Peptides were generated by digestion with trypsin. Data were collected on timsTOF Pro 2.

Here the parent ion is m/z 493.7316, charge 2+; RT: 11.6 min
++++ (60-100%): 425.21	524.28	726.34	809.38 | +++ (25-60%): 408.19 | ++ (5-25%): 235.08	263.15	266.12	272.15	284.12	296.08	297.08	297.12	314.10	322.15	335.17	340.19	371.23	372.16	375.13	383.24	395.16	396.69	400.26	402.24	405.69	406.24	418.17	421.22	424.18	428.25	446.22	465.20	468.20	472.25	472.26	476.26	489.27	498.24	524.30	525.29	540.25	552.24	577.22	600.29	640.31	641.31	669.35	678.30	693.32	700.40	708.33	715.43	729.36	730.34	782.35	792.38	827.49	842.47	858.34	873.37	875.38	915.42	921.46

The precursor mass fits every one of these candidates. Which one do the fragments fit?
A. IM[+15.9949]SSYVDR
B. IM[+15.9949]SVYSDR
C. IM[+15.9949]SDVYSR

Answer C: IM[+15.9949]SDVYSR.

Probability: 98%
What each peak is: 408.19 y3-NH3 | 425.21 y3 | 465.20 int. SDVY | 524.28 y4 | 708.33 y6-H2O | 726.34 y6 | 809.38 y7-CH4SO | 873.37 y7